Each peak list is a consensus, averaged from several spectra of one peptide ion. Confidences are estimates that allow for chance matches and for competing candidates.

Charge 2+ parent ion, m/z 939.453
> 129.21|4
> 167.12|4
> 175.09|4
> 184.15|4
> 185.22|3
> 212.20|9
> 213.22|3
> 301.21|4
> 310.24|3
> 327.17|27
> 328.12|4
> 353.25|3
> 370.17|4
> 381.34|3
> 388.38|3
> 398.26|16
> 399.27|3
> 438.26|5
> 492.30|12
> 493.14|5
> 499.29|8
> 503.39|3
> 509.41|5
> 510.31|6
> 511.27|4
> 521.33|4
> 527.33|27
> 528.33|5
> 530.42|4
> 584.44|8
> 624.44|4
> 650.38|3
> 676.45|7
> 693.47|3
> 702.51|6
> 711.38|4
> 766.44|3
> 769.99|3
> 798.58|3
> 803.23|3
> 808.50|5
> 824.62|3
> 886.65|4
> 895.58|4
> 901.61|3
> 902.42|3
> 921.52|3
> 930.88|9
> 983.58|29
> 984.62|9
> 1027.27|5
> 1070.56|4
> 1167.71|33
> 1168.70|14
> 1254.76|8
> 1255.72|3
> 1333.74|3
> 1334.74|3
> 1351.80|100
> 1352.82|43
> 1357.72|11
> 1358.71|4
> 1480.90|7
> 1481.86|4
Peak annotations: y1 (175.09), y4 (388.38), y6 (530.42), y8 (702.51), y10 (886.65), y11 (983.58), y11++ (492.30), y12 (1070.56), y13 (1167.71), y14 (1254.76), y15 (1351.80), y15++ (676.45), y16 (1480.90), b2 (212.20), b3 (327.17), b4 (398.26), b5 (527.33), b6 (624.44), b7 (711.38), b8 (808.50), b9 (895.58), y15-H2O (1333.74), b3-NH3 (310.24), b4-NH3 (381.34), b5-H2O (509.41), b5-NH3 (510.31), b7-H2O (693.47), a2 (184.15), a5 (499.29), parent-H2O++ (930.88), b4 isotope (399.27), b5 isotope (528.33), y11 isotope (984.62), y13 isotope (1168.70), y14 isotope (1255.72), y15 isotope (1352.82), y16 isotope (1481.86)
Hits:
* PNDAEPSPSPPSTAAAGGVR	secure, 99%
Molecular formula: C78H124N24O30
Intensity explained: 80%

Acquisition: The sample under study is from Zea mays. The fragmentation method was HCD. Expect fragment mass errors of up to 0.5 m/z.